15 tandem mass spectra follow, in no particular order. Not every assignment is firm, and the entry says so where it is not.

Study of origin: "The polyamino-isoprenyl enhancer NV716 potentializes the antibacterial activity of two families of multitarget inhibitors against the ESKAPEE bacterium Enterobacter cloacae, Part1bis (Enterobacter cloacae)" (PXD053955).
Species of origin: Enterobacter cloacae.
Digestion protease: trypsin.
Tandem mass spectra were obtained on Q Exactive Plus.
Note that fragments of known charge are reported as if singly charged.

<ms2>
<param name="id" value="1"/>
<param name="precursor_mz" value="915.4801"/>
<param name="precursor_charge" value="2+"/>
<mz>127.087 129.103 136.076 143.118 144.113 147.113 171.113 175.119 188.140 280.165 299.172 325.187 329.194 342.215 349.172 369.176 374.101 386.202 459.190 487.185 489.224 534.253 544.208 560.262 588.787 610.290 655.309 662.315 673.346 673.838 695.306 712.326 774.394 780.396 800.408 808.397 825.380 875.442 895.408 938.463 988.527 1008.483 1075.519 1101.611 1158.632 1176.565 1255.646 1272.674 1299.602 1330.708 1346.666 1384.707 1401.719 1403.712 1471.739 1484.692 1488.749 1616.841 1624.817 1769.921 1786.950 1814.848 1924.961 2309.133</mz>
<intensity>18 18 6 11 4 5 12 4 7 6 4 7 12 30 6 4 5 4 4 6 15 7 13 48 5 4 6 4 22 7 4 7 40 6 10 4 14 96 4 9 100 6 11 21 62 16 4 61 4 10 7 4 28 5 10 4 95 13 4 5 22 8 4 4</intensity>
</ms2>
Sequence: AVK(carb)SENGLLTTIAC(cam)GPR, fairly high
Matched peaks: 175.12 y1; 329.19 y3; 489.22 y4; 560.26 y5; 673.35 y6; 774.39 y7; 875.44 y8; 988.53 y9; 1101.61 y10; 1158.63 y11; 1272.67 y12; 1401.72 y13; 1488.75 y14; 171.11 b2; 342.22 b3; 1255.65 y12-NH3; 325.19 b3-NH3; 655.31 b6-NH3; 712.33 b7-NH3; 143.12 a2

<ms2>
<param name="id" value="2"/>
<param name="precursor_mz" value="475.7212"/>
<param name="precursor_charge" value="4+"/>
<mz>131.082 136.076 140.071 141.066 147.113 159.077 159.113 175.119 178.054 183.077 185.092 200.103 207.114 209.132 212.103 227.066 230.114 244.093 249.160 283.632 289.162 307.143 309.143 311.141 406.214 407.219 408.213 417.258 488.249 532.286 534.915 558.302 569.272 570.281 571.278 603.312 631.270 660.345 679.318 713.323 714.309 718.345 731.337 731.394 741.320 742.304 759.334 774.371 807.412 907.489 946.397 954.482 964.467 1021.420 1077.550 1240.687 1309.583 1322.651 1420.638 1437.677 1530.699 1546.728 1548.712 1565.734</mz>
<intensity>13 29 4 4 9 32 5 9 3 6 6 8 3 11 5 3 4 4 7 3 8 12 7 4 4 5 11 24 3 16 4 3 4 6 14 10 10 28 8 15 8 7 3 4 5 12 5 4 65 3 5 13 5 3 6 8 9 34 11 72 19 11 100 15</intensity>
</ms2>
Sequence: TGAQDGDM(cam)IFFGADNRK, very low; or TGAQDGD(cam)MIFFGADNRK, very low; or TGAQD(cam)GDMIFFGADNRK, very low
Matched peaks, assuming the first: 147.11 y1; 417.26 y3; 209.13 y3++; 532.29 y4; 660.35 y6; 807.41 y7; 954.48 y8; 159.08 b2; 230.11 b3; 946.40 b9; 141.07 b2-H2O; 212.10 b3-H2O; 131.08 a2; 244.09 int. GAD

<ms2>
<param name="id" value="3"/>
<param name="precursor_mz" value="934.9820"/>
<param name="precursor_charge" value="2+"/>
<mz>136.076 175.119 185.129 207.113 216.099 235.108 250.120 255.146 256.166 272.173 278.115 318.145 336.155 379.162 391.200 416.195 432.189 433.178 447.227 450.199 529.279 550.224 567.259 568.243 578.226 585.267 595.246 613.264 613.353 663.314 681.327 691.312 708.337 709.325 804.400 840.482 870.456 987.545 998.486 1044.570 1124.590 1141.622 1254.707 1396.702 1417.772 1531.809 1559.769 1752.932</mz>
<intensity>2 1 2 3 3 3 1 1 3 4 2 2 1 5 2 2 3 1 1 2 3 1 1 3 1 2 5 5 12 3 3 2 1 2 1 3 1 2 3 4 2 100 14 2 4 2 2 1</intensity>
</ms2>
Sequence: SFTNYLPGFNIPMLPR isolated at M+2, high
Matched peaks: 175.12 y1; 272.17 y2; 613.35 y5; 840.48 y7; 987.55 y8; 1044.57 y9; 1141.62 y10; 1254.71 y11; 1417.77 y12; 1531.81 y13; 235.11 b2; 336.16 b3; 450.20 b4; 613.26 b5; 255.15 y2-NH3; 1124.59 y10-NH3; 318.15 b3-H2O; 432.19 b4-H2O; 708.34 b6-H2O; 709.33 b6-NH3; 207.11 a2; 585.27 a5; 216.10 int. TN; 250.12 int. NY-CO; 278.12 int. NY; 379.16 int. TNY; 391.20 int. NYL; 416.20 int. PGFN; 529.28 int. PGFNI; 136.08 imm(Y)

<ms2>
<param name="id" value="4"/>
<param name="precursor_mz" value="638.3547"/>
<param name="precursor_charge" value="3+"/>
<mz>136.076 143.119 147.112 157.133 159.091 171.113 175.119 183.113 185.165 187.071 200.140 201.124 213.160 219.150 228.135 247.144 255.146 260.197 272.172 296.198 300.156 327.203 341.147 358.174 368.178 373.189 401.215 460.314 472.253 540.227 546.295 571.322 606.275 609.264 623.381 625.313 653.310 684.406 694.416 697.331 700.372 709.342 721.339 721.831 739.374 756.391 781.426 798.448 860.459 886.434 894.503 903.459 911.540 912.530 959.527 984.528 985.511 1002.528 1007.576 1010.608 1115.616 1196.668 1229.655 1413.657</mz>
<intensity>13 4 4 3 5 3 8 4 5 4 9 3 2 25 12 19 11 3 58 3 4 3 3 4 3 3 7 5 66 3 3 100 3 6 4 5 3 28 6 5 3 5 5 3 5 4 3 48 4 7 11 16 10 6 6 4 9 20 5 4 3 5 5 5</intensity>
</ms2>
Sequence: no peptide assigned

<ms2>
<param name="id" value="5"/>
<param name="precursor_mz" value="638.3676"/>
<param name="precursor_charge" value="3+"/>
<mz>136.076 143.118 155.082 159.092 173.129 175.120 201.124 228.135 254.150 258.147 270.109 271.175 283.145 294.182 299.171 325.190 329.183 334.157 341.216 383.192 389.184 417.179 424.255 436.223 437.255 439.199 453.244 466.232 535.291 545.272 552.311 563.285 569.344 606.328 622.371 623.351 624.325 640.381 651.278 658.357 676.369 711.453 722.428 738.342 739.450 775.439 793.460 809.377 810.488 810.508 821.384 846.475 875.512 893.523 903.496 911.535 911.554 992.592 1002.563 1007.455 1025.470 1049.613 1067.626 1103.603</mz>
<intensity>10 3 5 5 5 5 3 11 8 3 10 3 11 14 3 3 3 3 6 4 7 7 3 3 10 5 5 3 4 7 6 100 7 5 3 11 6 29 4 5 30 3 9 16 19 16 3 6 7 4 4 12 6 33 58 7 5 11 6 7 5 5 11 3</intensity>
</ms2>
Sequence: QGLK(carb)VAVATVGAVLPGDFK, low; or (carb)-QGLKVAVATVGAVLPGDFK, very low
Matched peaks, assuming the first: 294.18 y2; 466.23 y4; 563.29 y5; 676.37 y6; 775.44 y7; 846.48 y8; 903.50 y9; 1002.56 y10; 552.31 y11++; 299.17 b3; 569.34 b5; 640.38 b6; 739.45 b7; 810.49 b8; 911.54 b9; 1067.63 b11; 545.27 y5-H2O; 658.36 y6-H2O; 453.24 b4-NH3; 622.37 b6-H2O; 623.35 b6-NH3; 793.46 b8-NH3; 893.52 b9-H2O; 992.59 b10-H2O; 1049.61 b11-H2O; 271.18 a3; 711.45 a7; 155.08 int. PG; 173.13 int. TV-CO; 201.12 int. TV; 228.14 int. VGA; 258.15 int. TVG; 270.11 int. PGD; 329.18 int. ATVG; 341.22 int. VAVA; 383.19 int. LPGD; 417.18 int. PGDF

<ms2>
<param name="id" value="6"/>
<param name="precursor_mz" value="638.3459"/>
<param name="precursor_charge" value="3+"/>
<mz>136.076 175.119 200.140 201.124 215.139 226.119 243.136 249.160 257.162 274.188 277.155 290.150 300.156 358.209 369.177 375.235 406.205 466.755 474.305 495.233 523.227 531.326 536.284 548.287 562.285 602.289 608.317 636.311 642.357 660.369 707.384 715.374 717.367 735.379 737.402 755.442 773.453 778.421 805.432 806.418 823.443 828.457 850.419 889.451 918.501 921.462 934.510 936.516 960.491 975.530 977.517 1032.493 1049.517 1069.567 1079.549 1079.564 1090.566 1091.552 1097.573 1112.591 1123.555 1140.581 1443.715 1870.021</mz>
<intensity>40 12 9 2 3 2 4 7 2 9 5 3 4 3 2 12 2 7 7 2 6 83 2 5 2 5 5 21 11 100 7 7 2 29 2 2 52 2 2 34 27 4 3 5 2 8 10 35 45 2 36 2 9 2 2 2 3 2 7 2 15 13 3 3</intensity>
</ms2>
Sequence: no confident match

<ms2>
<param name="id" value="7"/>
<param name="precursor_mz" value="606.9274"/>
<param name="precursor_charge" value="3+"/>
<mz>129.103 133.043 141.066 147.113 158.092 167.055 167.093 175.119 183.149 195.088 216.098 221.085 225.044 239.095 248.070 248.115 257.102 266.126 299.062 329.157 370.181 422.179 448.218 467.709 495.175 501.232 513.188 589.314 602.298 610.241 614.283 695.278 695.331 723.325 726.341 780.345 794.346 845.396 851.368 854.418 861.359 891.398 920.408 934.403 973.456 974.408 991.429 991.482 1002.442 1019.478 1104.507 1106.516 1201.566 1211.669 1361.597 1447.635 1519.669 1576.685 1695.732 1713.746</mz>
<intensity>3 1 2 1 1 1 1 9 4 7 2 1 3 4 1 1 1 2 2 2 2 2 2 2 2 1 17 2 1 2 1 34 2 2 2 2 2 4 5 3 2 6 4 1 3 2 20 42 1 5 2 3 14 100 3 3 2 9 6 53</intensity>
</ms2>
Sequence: unknown

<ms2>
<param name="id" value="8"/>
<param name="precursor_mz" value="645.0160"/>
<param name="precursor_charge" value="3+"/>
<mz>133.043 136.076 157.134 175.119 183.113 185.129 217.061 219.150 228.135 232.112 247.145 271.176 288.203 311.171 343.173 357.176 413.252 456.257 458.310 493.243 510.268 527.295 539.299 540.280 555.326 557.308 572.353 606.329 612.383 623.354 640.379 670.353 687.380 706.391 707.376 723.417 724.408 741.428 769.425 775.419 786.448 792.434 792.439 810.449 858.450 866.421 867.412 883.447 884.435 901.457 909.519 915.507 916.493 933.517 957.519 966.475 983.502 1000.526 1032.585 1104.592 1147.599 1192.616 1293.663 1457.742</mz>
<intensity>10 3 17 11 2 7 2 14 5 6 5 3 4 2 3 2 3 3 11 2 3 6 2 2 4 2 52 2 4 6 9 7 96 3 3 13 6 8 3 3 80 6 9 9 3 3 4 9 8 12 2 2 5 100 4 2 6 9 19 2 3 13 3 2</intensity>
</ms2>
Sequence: AIGK(carb)NLTC(cam)VFVDNGLLR, medium; or (carb)-AIGKNLTC(cam)VFVDNGLLR, very low
Matched peaks, assuming the first: 175.12 y1; 288.20 y2; 458.31 y4; 572.35 y5; 687.38 y6; 786.45 y7; 933.52 y8; 1032.59 y9; 1192.62 y10; 1293.66 y11; 185.13 b2; 413.25 b4; 527.30 b5; 640.38 b6; 741.43 b7; 901.46 b8; 1000.53 b9; 1147.60 b10; 271.18 y2-NH3; 555.33 y5-NH3; 670.35 y6-NH3; 769.43 y7-NH3; 915.51 y8-H2O; 916.49 y8-NH3; 510.27 b5-NH3; 623.35 b6-NH3; 723.42 b7-H2O; 883.45 b8-H2O; 884.44 b8-NH3; 983.50 b9-NH3; 157.13 a2; 612.38 a6; 219.15 int. VF-CO; 228.14 int. NL; 247.15 int. VF; 343.17 int. GK(carb)N; 456.26 int. IGK(carb)N; 133.04 imm(C(cam)); 724.41 b7-H2O 13C

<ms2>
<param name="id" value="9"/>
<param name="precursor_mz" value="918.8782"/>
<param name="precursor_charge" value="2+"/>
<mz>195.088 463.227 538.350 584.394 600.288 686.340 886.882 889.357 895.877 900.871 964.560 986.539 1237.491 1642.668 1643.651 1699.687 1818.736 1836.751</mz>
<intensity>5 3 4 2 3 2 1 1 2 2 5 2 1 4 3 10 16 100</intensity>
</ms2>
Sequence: no peptide assigned

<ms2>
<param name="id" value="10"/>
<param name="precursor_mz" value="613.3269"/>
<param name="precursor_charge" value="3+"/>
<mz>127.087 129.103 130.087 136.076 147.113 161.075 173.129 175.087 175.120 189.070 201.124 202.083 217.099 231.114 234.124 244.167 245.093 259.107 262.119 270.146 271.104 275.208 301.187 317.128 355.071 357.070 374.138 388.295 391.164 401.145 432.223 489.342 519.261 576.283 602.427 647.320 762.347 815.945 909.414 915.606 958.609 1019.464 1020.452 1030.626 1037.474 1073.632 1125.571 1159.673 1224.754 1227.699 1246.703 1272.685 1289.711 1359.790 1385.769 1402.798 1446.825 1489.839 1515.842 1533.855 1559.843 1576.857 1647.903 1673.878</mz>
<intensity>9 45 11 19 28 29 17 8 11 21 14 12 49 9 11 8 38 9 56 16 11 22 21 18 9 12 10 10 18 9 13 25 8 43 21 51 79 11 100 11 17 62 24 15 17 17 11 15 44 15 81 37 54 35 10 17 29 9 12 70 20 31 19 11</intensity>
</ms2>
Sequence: FNSSLSEDGQK(carb)LTLKK, medium
Matched peaks: 147.11 y1; 275.21 y2; 388.30 y3; 489.34 y4; 602.43 y5; 958.61 y8; 1073.63 y9; 1289.71 y11; 1402.80 y12; 1489.84 y13; 1576.86 y14; 262.12 b2; 129.10 y1-H2O; 130.09 y1-NH3; 1272.69 y11-NH3; 1385.77 y12-NH3; 1559.84 y14-NH3; 245.09 b2-NH3; 234.12 a2

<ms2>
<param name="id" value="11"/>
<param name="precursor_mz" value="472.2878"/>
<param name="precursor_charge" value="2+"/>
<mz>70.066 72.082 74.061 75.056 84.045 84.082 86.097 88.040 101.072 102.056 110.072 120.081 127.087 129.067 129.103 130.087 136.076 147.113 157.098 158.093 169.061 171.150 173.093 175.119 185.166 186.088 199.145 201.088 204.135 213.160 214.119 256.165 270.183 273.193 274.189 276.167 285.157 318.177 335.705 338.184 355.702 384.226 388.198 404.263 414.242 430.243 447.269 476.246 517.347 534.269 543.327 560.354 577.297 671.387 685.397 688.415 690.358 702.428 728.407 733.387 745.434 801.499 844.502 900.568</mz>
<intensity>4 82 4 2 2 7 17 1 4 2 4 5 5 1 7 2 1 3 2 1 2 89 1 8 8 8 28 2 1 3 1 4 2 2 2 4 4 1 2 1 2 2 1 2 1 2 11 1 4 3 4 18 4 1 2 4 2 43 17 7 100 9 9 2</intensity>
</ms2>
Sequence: VVGQIK(carb)TR, fairly high
Matched peaks: 175.12 y1; 276.17 y2; 447.27 y3; 560.35 y4; 688.42 y5; 745.43 y6; 844.50 y7; 199.15 b2; 256.17 b3; 384.23 b4; 158.09 y1-NH3; 430.24 y3-NH3; 543.33 y4-NH3; 671.39 y5-NH3; 335.71 y5-H2O++; 728.41 y6-NH3; 414.24 y7-NH3++; 171.15 a2; 129.10 int. VG-CO; 157.10 int. VG; 186.09 int. GQ; 285.16 int. VGQ; 72.08 imm(V); 74.06 imm(T); 84.05 imm(Q-NH3); 86.10 imm(L/I); 101.07 imm(Q)

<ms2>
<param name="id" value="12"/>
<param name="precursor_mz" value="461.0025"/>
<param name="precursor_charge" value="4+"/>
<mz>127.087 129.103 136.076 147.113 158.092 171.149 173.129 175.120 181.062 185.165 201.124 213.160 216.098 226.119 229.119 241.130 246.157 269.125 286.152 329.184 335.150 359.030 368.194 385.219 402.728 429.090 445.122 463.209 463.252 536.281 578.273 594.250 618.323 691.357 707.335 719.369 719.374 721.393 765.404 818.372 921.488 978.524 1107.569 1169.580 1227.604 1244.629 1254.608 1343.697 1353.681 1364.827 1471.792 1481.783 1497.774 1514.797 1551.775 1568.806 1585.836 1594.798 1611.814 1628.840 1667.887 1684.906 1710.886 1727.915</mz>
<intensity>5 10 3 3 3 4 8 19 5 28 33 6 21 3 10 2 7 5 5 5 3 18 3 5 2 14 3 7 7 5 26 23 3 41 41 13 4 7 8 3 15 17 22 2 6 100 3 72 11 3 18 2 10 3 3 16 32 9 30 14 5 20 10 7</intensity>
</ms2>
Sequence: LVNK(carb)VHEGRPHIQDR, fairly high
Matched peaks: 175.12 y1; 765.40 y6; 978.52 y8; 1107.57 y9; 1244.63 y10; 1343.70 y11; 1514.80 y12; 1628.84 y13; 1727.92 y14; 213.16 b2; 158.09 y1-NH3; 1227.60 y10-NH3; 1497.77 y12-NH3; 1611.81 y13-NH3; 1710.89 y14-NH3; 185.17 a2; 286.15 int. NK(carb); 385.22 int. VNK(carb)

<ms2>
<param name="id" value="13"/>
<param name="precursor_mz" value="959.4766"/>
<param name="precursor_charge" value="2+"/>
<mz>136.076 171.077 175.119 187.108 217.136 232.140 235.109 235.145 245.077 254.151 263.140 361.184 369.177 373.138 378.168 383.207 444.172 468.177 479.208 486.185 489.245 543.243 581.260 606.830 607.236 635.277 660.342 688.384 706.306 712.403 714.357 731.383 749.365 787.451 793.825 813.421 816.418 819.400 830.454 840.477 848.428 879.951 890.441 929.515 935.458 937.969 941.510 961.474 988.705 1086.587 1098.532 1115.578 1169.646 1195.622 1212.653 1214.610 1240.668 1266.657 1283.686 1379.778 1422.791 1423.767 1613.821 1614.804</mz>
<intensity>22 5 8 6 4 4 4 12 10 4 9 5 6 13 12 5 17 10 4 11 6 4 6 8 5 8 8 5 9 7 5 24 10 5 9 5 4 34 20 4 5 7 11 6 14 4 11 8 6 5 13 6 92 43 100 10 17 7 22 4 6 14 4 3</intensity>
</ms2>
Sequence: YVDEQAPWVVAK(carb)QEGR, fairly high
Matched peaks: 175.12 y1; 232.14 y2; 361.18 y3; 489.25 y4; 660.34 y5; 731.38 y6; 830.45 y7; 929.52 y8; 1212.65 y10; 606.83 y10++; 1283.69 y11; 263.14 b2; 378.17 b3; 635.28 b5; 706.31 b6; 714.36 y6-NH3; 813.42 y7-NH3; 1195.62 y10-NH3; 1266.66 y11-NH3; 819.40 y14-H2O++; 235.15 a2; 245.08 int. DE; 373.14 int. DEQ; 383.21 int. PWV; 444.17 int. DEQA; 136.08 imm(Y)

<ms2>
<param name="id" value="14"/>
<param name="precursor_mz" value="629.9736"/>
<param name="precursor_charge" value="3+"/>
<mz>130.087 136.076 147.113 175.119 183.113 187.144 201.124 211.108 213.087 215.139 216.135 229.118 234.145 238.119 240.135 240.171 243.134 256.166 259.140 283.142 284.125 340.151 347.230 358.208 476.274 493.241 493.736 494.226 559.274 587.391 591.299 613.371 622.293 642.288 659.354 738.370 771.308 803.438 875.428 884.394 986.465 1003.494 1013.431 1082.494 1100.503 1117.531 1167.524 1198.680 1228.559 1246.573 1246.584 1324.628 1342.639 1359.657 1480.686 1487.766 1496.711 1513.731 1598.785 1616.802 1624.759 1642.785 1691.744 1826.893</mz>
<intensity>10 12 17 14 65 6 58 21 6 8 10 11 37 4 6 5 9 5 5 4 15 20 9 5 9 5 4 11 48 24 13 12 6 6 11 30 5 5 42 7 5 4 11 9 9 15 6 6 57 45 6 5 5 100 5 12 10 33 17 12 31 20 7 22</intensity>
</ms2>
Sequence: EVEK(carb)LENQHFDEISK, fairly high
Matched peaks: 147.11 y1; 234.15 y2; 347.23 y3; 476.27 y4; 591.30 y5; 738.37 y6; 875.43 y7; 1003.49 y8; 1117.53 y9; 559.27 y9++; 1246.57 y10; 1359.66 y11; 229.12 b2; 130.09 y1-NH3; 216.14 y2-H2O; 986.47 y8-NH3; 493.24 y8-H2O++; 493.74 y8-NH3++; 1100.50 y9-NH3; 1228.56 y10-H2O; 1342.64 y11-NH3; 1513.73 y12-NH3; 1642.79 y13-NH3; 211.11 b2-H2O; 340.15 b3-H2O; 201.12 a2; 215.14 int. LE-CO; 243.13 int. LE

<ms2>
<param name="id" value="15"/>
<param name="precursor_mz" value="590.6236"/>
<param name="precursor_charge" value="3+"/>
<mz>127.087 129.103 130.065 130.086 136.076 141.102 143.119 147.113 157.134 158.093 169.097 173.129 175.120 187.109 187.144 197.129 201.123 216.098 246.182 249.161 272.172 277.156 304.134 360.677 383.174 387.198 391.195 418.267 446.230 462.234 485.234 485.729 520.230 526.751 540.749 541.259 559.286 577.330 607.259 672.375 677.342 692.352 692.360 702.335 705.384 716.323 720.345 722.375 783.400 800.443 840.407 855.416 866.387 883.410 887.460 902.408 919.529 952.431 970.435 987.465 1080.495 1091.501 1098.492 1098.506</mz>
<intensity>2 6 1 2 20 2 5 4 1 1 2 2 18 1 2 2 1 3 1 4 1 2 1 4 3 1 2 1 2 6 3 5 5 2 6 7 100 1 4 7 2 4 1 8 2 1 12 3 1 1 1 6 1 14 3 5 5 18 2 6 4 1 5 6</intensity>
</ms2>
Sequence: (carb)-TTHHSLYSQIPATDR, fairly high
Matched peaks: 175.12 y1; 391.20 y3; 462.23 y4; 559.29 y5; 672.38 y6; 800.44 y7; 887.46 y8; 383.17 b3; 520.23 b4; 607.26 b5; 304.13 b5++; 720.35 b6; 360.68 b6++; 883.41 b7; 970.44 b8; 485.73 b8++; 1098.49 b9; 158.09 y1-NH3; 783.40 y7-NH3; 702.34 b6-H2O; 952.43 b8-H2O; 1080.50 b9-H2O; 540.75 b9-H2O++; 692.35 a6; 855.42 a7; 141.10 int. PA-CO; 169.10 int. PA; 173.13 int. SL-CO; 201.12 int. SL; 216.10 int. SQ; 249.16 int. LY-CO; 277.16 int. LY; 136.08 imm(Y); 541.26 b9-H2O++ 13C